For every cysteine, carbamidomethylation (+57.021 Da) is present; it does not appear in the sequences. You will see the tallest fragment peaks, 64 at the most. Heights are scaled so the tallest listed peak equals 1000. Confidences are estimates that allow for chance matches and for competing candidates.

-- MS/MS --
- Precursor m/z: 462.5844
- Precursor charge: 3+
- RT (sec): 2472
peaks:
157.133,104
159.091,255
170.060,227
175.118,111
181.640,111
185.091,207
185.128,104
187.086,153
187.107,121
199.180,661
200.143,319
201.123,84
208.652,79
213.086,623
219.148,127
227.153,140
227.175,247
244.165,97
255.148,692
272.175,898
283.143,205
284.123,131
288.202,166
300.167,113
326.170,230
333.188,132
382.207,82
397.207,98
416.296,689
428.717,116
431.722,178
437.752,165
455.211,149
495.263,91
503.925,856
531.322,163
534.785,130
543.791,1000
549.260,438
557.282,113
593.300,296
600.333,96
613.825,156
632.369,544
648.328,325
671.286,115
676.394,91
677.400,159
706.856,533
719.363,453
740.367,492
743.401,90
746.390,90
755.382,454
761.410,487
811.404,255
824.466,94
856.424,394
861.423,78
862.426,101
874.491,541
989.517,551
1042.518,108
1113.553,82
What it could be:
* WLPDLETDIRK 0.99
Molecular formula: C63H100N16O19; Monoisotopic mass: 1384.7351 Da; Error: -2.7 ppm; Intensity explained: 37%; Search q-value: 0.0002; From protein: Vacuolar transporter chaperone 3 complex subunit 3 (VTC3, Q02725); Protein positions: 549-559; Taxon: Saccharomyces cerevisiae; Termini: one end was not made by the enzyme; Residues whose order the peaks leave open: I9-K11
Labelled peaks: 159.091 is imm W; 208.652 is y3++; 272.175 is a2; 300.167 is b2; 326.170 is int LPD; 416.296 is y3; 437.752 is y7++; 455.211 is int PDLE; 495.263 is y8++; 531.322 is y4; 534.785 is y9-H2O++; 543.791 is y9++; 600.333 is y10++; 632.369 is y5; 671.286 is int PDLETD; 743.401 is y6-H2O; 761.410 is y6; 874.491 is y7; 989.517 is y8

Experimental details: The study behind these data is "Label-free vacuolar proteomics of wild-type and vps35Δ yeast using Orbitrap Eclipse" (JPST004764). Source species: Saccharomyces cerevisiae. Digestion was done with trypsin. The spectra come from Orbitrap Eclipse, and fragmentation was by HCD.